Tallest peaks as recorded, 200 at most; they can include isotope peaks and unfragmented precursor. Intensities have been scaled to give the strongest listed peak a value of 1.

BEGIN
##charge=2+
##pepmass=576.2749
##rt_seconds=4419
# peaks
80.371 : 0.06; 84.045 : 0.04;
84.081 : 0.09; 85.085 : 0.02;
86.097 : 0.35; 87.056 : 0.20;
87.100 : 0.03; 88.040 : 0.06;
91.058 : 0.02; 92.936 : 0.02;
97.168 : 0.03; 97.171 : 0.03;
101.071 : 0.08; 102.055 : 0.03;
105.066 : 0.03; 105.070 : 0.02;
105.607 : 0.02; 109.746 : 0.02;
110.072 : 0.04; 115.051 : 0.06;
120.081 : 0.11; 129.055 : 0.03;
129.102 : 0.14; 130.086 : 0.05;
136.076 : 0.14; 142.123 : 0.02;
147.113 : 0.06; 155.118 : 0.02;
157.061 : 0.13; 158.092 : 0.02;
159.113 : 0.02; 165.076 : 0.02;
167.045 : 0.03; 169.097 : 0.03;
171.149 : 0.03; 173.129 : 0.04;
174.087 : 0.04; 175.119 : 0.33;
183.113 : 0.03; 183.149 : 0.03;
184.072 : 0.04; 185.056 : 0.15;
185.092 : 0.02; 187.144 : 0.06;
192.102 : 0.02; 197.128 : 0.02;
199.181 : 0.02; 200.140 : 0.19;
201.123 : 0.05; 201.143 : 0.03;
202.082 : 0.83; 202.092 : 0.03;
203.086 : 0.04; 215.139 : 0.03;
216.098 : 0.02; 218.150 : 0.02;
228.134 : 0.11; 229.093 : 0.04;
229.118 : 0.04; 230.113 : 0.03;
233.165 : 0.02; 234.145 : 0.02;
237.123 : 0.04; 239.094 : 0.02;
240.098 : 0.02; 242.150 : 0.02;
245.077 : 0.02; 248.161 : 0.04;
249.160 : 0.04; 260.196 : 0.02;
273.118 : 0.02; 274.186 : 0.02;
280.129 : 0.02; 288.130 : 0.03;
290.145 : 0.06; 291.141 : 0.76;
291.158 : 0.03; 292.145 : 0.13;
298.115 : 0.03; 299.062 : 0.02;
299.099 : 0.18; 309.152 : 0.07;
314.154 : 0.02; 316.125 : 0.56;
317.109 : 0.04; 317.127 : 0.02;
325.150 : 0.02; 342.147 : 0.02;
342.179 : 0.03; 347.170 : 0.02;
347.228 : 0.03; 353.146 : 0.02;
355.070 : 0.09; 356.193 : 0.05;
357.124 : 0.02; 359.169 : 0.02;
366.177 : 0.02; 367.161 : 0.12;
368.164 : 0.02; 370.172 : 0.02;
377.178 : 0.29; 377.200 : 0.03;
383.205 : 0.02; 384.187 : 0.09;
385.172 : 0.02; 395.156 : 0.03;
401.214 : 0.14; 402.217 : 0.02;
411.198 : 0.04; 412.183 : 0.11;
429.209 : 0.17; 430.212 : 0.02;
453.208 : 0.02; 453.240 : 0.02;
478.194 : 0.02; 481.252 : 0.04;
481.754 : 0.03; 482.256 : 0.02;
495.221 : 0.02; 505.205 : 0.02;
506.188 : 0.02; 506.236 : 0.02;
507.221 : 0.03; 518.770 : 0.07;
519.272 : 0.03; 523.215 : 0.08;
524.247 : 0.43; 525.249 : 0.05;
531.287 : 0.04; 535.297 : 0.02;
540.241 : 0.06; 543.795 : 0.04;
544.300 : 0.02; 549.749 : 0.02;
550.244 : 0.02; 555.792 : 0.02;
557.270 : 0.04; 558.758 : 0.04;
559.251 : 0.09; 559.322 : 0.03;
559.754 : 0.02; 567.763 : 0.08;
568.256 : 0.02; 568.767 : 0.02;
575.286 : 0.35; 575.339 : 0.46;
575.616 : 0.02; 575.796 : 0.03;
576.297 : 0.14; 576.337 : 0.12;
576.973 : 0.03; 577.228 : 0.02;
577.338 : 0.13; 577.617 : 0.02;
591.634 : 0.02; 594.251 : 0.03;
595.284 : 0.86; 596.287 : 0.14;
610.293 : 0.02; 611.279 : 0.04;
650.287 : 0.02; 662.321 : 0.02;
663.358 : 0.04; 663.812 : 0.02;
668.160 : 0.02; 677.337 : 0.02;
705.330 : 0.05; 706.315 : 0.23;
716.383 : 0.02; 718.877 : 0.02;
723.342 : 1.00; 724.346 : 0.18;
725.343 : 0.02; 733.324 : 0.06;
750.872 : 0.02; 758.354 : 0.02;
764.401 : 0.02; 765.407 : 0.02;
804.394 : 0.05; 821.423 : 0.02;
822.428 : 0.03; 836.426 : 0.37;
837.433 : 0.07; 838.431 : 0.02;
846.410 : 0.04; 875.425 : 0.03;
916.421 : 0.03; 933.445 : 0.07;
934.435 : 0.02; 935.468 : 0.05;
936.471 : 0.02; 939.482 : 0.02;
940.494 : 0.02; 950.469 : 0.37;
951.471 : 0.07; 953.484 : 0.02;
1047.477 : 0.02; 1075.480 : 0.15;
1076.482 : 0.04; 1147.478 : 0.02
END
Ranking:
#1 SNNLQAFSDR | 99%
Formula: C47H74N16O18; Cleavages seen: 8 of 9; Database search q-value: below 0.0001; Source protein: Vinculin (Vinc, O46037); Species: Drosophila melanogaster; Residues the ladder does not order: S1-N2
Interpreted peaks: 84.045 imm(Q-NH3) | 86.097 imm(L/I) | 87.056 imm(N) | 87.100 imm(L/I) isotope | 88.040 imm(D) | 101.071 imm(Q) | 120.081 imm(F) | 158.092 y1-NH3 | 174.087 a2 | 175.119 y1 | 184.072 b2-H2O | 185.056 b2-NH3 | 200.140 int. NL-CO | 201.143 int. NL-CO isotope | 202.082 b2 | 203.086 b2 isotope | 228.134 int. NL | 229.093 int. NN | 242.150 int. LQ | 273.118 y2-NH3 | 288.130 a3 | 290.145 y2 | 298.115 b3-H2O | 299.099 b3-NH3 | 316.125 b3 | 317.127 b3 isotope | 342.179 int. NNL | 347.170 int. QAF | 356.193 int. NLQ | 359.169 y3-H2O | 377.178 y3 | 401.214 a4 | 402.217 a4 isotope | 411.198 b4-H2O | 412.183 b4-NH3 | 429.209 b4 | 430.212 b4 isotope | 506.236 y4-H2O | 507.221 y4-NH3 | 524.247 y4 | 525.249 y4 isotope | 540.241 b5-NH3 | 557.270 b5 | 567.763 parent-NH3^2 | 595.284 y5 | 596.287 y5 isotope | 610.293 b6-H2O | 611.279 b6-NH3 | 705.330 y6-H2O | 706.315 y6-NH3 | 723.342 y6 | 724.346 y6 isotope | 725.343 y6 2nd isotope | 758.354 b7-NH3 | 836.426 y7 | 837.433 y7 isotope | 838.431 y7 2nd isotope | 933.445 y8-NH3 | 950.469 y8 | 951.471 y8 isotope | 1047.477 y9-NH3

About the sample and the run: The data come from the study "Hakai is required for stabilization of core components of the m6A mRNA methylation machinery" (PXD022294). The sample was sourced from Drosophila melanogaster. Recorded for this sample: strain: S2R+; material: cells; genotype: control knockdown (lacZ dsRNA). The digesting enzyme was trypsin. MS2 spectra: HCD, acquired on Q Exactive Plus.